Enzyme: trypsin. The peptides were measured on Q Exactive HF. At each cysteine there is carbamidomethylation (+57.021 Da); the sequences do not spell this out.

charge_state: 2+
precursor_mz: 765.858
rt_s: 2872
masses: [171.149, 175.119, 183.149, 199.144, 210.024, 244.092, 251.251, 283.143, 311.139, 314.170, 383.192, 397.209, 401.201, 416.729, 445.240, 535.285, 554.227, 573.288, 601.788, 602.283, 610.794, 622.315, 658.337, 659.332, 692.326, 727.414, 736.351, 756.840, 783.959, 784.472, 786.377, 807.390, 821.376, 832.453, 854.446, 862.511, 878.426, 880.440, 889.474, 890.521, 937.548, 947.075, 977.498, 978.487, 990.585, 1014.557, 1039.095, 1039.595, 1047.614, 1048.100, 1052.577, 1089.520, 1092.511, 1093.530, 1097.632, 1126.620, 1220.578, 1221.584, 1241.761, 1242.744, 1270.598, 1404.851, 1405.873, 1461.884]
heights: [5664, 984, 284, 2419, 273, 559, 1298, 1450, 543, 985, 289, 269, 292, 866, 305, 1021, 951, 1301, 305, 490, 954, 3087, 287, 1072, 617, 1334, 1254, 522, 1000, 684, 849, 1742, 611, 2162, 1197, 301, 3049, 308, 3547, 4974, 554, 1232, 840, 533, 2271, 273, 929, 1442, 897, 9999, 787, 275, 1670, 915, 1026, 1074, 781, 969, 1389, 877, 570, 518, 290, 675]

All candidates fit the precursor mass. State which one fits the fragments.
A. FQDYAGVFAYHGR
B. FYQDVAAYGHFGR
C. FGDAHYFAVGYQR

Option B: FYQDVAAYGHFGR. Matched b and y ion counts: 4 for A, 12 for B and 2 for C.

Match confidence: confident
Annotation:
y1: 175.119
a2: 283.143
b2: 311.139
b4: 554.227
y5: 573.288
y11-H2O^2: 601.788
y11-NH3^2: 602.283
y11^2: 610.794
y12^2: 692.326
y6: 736.351
y7: 807.390
y8: 878.426
y9: 977.498
y10: 1092.511
y11: 1220.578
y11 iso1: 1221.584